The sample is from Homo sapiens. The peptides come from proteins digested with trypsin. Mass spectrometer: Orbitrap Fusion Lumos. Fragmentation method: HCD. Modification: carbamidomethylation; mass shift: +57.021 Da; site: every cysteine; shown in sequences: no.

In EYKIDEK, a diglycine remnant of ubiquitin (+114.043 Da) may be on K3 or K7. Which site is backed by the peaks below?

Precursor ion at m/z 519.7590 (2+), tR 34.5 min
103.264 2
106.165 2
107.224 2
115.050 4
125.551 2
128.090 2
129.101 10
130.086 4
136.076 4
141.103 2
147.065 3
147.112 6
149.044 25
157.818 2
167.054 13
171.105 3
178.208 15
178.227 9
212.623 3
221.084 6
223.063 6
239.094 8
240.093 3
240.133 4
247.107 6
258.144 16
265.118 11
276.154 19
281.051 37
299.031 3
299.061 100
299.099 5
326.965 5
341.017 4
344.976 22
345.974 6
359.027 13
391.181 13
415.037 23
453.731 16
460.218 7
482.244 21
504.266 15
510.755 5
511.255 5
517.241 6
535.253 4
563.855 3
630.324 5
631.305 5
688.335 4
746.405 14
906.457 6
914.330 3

Position of the modification: K3. Written out: EYK(+114.04)IDEK. Localization to K3 is in line with y2 at 276.154, y3 at 391.181 and y4 at 504.266; localization to K7 is not.

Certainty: 99%
Ions assigned:
147.112 → y1
276.154 → y2
391.181 → y3
504.266 → y4
746.405 → y5
535.253 → b3
129.101 → y1-H2O
130.086 → y1-NH3
258.144 → y2-H2O
517.241 → b3-H2O
630.324 → b4-H2O
631.305 → b4-NH3
265.118 → a2
510.755 → prec-H2O²⁺
136.076 → imm. Y
511.255 → prec-H2O²⁺+i